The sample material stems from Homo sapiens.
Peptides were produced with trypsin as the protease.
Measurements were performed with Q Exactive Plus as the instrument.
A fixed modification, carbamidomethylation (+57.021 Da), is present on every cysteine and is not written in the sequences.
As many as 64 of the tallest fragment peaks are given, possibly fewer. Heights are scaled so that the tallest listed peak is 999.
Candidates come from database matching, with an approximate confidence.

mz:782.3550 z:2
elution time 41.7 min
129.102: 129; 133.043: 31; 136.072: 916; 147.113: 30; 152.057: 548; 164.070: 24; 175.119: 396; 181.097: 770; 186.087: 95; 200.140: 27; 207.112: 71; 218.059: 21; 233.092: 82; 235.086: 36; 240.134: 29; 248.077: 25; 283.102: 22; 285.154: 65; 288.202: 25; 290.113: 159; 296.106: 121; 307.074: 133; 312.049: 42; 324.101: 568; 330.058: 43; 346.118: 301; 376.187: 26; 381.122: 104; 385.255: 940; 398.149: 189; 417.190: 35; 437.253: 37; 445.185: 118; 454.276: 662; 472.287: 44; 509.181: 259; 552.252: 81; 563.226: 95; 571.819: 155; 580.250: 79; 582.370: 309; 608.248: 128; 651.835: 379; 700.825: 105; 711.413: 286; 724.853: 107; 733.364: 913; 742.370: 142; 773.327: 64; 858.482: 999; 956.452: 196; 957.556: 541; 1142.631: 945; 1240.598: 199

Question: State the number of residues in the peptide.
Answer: Residue count: 12.

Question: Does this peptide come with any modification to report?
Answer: Yes, the peptide has phosphorylation on S9.

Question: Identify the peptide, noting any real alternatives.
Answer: YCGQVFEKS[+79.9663]PLR, probability 0.99

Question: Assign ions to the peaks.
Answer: y7-H3PO4 (858.482), y10-H3PO4 (1142.631), y3 (385.255), prec-H3PO4^2+ (733.364), y4-H3PO4 (454.276), b2 (324.101), y8-H3PO4 (957.556), y1 (175.119), y11-H3PO4^2+ (651.835), y5-H3PO4 (582.370), internal CGQ (346.118), y6-H3PO4 (711.413), b4 (509.181), y10 (1240.598), y7 (956.452), y10-H3PO4^2+ (571.819), b5 (608.248), a2 (296.106), internal CGQV (445.185), y11^2+ (700.825), b3 (381.122), internal GQ (186.087), y4 (552.252), a5 (580.250), internal GQV (285.154), immonium C(cam) (133.043), internal VFE (376.187), y2 (288.202), internal CG (218.059)

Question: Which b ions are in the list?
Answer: b2, b3, b4 and b5.

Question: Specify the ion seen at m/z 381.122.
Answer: m/z 381.122 is due to b3, that is, the first 3 residues (YCG), charge 1+.